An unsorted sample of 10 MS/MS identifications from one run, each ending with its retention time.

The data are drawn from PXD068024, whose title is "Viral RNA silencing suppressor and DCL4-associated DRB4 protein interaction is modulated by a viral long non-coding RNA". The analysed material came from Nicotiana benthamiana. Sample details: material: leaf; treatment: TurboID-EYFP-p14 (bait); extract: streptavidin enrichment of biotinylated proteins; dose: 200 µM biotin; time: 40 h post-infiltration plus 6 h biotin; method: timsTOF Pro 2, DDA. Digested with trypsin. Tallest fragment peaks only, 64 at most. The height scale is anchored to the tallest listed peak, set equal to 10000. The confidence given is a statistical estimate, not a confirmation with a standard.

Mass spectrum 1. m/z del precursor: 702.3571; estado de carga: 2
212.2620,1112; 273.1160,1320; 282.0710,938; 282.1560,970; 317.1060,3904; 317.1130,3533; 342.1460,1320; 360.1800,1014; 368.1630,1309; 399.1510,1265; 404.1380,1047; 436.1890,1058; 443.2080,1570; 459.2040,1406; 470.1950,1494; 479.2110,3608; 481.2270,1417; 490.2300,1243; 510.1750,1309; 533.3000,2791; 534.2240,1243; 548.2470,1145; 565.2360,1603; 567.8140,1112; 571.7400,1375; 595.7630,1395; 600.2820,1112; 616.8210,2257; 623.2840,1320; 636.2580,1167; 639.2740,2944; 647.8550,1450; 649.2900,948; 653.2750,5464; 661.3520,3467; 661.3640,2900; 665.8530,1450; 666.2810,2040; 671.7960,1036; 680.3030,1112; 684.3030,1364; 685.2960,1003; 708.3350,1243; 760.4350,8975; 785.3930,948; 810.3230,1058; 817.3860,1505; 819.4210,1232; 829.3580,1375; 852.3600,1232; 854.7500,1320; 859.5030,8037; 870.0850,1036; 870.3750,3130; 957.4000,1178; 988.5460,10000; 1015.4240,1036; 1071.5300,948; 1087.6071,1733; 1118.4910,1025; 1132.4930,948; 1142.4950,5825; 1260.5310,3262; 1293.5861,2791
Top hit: SNDVEVVQSTGLR
Probability correct: 99%
Peak annotations: 533.3000 y5+ | 661.3640 y6+ | 760.4350 y7+ | 859.5030 y8+ | 988.5460 y9+ | 1087.6071 y10+ | 317.1060 b3+ | 399.1510 b4-NH3+
Elution time: 16.6 minutes

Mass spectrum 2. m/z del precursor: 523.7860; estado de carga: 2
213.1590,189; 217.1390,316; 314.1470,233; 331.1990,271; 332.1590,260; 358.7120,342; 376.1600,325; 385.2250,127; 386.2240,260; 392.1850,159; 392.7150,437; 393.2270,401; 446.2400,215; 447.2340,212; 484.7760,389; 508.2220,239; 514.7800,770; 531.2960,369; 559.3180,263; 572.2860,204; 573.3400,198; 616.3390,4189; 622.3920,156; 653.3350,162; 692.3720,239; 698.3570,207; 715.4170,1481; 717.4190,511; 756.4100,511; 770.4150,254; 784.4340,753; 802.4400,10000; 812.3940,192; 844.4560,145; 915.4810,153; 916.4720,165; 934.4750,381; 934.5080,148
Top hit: LMSVGLDGVR
Probability correct: 99%
Peak annotations: 446.2400 y4+ | 559.3180 y5+ | 616.3390 y6+ | 715.4170 y7+ | 802.4400 y8+ | 332.1590 b3+ | 784.4340 y8-H2O+ | 392.7150 y8-H2O++ | 915.4810 y9-H2O+ | 916.4720 y9-NH3+ | 698.3570 b7-H2O+ | 217.1390 a2+ | 514.7800 precursor-H2O++
Elution time: 24.9 minutes

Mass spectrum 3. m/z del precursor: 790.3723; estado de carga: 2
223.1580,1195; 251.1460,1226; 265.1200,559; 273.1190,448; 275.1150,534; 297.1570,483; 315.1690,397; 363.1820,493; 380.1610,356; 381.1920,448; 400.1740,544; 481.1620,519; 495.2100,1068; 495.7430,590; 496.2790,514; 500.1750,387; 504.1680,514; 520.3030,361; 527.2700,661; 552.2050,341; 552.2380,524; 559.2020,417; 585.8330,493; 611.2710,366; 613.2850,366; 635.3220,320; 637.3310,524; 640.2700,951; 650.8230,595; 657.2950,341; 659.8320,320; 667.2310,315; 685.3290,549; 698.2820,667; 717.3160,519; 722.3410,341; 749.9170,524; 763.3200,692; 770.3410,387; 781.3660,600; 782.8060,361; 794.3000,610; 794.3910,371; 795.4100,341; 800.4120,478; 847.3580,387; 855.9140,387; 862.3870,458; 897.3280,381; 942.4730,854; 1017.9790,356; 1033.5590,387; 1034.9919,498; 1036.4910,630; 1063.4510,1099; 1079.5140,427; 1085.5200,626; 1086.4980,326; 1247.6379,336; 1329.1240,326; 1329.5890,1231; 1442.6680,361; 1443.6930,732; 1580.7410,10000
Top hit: HLEDGSFNYIEGAK
Probability correct: 99%
Peak annotations: 794.3910 y7+ | 1085.5200 y10+ | 1329.5890 y12+ | 1442.6680 y13+ | 251.1460 b2+ | 495.2100 b4+ | 552.2380 b5+ | 1063.4510 b9+ | 717.3160 b13++ | 223.1580 a2+ | 781.3660 precursor-H2O++
Elution time: 19.3 minutes

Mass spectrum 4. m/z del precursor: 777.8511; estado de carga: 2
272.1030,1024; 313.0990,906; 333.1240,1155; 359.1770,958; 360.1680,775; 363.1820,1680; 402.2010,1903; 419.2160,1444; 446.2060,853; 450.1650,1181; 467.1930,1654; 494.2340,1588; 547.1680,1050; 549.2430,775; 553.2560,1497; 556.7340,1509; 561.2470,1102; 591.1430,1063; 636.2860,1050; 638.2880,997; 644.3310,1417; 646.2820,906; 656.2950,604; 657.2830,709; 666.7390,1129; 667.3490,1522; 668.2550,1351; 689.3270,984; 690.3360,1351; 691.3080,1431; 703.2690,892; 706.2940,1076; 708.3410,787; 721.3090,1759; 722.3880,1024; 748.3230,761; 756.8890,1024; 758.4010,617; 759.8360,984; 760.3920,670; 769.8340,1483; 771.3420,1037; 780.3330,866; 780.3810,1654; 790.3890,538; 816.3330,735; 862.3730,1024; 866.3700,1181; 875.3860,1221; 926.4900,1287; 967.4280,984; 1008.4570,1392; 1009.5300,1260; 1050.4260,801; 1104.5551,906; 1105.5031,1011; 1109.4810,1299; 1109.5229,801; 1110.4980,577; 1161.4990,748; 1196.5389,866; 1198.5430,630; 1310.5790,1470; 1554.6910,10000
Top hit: LMNSSGVTESGESEK
Probability correct: 99%
Peak annotations: 363.1820 y3+ | 549.2430 y5+ | 636.2860 y6+ | 866.3700 y8+ | 1109.4810 y11+ | 1196.5389 y12+ | 1310.5790 y13+ | 721.3090 y14++ | 359.1770 b3+ | 446.2060 b4+ | 689.3270 b7+ | 790.3890 b8+ | 1554.6910 precursor+
Elution time: 9.8 minutes

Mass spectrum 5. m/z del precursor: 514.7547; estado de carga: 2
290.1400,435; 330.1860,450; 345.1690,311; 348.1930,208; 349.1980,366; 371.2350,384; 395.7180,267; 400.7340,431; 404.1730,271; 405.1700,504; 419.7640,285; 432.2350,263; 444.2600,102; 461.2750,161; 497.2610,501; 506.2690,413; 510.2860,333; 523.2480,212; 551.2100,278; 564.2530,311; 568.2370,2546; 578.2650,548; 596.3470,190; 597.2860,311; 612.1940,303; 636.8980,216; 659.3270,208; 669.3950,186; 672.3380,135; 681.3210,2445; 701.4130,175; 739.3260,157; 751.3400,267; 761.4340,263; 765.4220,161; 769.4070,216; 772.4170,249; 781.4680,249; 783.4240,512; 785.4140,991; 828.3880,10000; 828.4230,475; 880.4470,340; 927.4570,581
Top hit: TVFIYDDR
Probability correct: 99%
Peak annotations: 405.1700 y3+ | 568.2370 y4+ | 681.3210 y5+ | 828.3880 y6+ | 927.4570 y7+ | 348.1930 b3+ | 461.2750 b4+ | 551.2100 y4-NH3+
Elution time: 20.2 minutes

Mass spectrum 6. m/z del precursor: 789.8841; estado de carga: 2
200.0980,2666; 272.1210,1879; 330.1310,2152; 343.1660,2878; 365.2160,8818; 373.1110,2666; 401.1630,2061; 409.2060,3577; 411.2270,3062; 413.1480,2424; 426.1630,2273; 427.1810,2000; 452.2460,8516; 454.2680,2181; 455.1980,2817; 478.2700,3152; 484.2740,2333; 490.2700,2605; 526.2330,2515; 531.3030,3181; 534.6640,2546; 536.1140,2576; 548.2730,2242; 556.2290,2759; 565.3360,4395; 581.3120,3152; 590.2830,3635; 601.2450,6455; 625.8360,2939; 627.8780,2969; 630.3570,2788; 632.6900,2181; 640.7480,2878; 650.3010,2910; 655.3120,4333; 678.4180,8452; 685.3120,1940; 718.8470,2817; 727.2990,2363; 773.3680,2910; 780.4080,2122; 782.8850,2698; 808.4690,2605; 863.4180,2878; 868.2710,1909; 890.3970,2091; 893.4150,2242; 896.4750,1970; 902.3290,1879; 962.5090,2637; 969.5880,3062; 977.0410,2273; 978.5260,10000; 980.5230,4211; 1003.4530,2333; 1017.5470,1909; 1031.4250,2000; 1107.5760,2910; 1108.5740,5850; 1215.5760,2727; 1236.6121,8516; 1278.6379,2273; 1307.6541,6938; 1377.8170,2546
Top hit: AAEAEEGNELLSAFK
Probability correct: 99%
Peak annotations: 365.2160 y3+ | 452.2460 y4+ | 565.3360 y5+ | 678.4180 y6+ | 978.5260 y9+ | 1107.5760 y10+ | 1236.6121 y11+ | 1307.6541 y12+ | 718.8470 y13++ | 272.1210 b3+ | 343.1660 b4+ | 601.2450 b6+ | 330.1310 int(EAE)
Elution time: 33.0 minutes

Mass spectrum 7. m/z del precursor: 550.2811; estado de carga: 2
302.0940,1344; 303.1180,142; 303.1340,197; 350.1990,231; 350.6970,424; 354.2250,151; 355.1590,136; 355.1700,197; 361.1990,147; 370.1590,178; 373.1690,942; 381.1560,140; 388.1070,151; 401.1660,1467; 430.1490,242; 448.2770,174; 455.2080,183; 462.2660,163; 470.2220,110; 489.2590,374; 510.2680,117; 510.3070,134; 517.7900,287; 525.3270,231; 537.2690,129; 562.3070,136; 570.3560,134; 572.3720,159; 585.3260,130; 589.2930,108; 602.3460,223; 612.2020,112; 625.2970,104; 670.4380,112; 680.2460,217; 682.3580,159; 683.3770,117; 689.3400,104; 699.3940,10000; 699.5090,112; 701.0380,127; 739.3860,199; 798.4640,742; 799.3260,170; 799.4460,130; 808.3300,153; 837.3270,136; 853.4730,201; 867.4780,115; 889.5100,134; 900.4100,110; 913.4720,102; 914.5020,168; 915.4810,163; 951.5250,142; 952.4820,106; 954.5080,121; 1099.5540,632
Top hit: ADDVPLQWR
Probability correct: 99%
Peak annotations: 361.1990 y2+ | 489.2590 y3+ | 602.3460 y4+ | 699.3940 y5+ | 350.1990 y5++ | 798.4640 y6+ | 913.4720 y7+ | 302.0940 b3+ | 401.1660 b4+ | 585.3260 y4-NH3+ | 682.3580 y5-NH3+ | 373.1690 a4+ | 1099.5540 precursor+
Elution time: 24.4 minutes

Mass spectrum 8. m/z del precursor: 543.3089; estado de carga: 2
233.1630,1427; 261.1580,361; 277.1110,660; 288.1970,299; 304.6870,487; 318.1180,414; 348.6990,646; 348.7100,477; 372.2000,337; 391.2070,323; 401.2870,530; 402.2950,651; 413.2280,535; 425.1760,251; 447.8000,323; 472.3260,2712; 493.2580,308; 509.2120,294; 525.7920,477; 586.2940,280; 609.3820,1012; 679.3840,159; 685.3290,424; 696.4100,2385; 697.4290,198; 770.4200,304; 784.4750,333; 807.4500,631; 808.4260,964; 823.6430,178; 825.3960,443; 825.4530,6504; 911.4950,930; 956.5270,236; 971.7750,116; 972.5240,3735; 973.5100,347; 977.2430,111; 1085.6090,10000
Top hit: LFESHAILR
Probability correct: 99%
Peak annotations: 401.2870 y3+ | 472.3260 y4+ | 609.3820 y5+ | 696.4100 y6+ | 348.7100 y6++ | 825.4530 y7+ | 413.2280 y7++ | 972.5240 y8+ | 261.1580 b2+ | 685.3290 b6+ | 911.4950 b8+ | 679.3840 y6-NH3+ | 807.4500 y7-H2O+ | 808.4260 y7-NH3+ | 233.1630 a2+ | 1085.6090 precursor+ | 425.1760 int(ESHA)
Elution time: 18.6 minutes

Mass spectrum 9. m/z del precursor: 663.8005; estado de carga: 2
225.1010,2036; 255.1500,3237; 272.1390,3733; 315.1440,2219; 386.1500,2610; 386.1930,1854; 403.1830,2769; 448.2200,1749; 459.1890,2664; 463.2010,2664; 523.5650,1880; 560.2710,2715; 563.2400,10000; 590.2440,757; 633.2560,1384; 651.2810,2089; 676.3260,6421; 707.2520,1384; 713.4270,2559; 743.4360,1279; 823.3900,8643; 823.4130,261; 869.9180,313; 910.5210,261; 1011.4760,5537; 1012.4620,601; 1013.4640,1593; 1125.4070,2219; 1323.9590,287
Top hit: EWSTFLDSEGR
Probability correct: 99%
Peak annotations: 448.2200 y4+ | 563.2400 y5+ | 676.3260 y6+ | 823.3900 y7+ | 1011.4760 y9+ | 651.2810 b5+ | 633.2560 b5-H2O+
Elution time: 29.2 minutes

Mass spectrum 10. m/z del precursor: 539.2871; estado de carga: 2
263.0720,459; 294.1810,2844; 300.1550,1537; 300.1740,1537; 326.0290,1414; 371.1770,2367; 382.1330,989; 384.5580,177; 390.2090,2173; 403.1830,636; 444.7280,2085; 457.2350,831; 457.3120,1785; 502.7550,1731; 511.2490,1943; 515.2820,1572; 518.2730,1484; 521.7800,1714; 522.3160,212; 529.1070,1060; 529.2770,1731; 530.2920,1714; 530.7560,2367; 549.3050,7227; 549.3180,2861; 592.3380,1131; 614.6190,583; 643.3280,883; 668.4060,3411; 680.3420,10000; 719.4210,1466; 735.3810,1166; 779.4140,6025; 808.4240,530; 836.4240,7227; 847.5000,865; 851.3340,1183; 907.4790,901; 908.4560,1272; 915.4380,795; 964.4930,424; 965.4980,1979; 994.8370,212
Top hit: LGAGVMPASFK
Probability correct: 99%
Peak annotations: 294.1810 y2+ | 549.3050 y5+ | 680.3420 y6+ | 779.4140 y7+ | 390.2090 y7++ | 836.4240 y8+ | 907.4790 y9+ | 964.4930 y10+ | 529.2770 b6+ | 530.2920 precursor-H2O++
Elution time: 24.0 minutes